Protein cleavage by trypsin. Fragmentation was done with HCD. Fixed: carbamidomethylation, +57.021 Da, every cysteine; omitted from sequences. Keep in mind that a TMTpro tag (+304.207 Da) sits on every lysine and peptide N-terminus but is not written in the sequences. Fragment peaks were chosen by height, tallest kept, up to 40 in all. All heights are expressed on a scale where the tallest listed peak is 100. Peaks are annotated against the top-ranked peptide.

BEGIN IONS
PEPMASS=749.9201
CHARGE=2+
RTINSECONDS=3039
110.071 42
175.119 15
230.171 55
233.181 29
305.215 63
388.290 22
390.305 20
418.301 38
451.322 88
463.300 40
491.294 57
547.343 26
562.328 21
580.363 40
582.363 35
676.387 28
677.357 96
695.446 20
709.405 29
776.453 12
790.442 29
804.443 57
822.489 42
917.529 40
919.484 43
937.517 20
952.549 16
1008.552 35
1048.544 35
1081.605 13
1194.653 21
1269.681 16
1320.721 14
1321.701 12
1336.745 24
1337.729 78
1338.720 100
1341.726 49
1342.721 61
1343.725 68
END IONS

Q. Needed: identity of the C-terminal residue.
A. Lysine, K.

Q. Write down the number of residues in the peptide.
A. 7 residues.

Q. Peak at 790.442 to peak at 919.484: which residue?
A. Peak-to-peak difference 129.042; matches glutamate (E), residue mass 129.043.

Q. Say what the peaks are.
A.
451.322 y1 +K
580.363 y2 +E
709.405 y3 +E
822.489 y4 +L
937.517 y5 +D
1008.552 y6 +A
491.294 b1 +W
562.328 b2 +A
677.357 b3 +D
790.442 b4 +L
919.484 b5 +E
463.300 a1
305.215 whole tag

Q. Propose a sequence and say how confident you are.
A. WADLEEK (confidence 0.90)

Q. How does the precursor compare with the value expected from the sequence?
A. theoretical_mz=749.9235; error=-4.5 ppm.

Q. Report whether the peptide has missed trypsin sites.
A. No site was missed.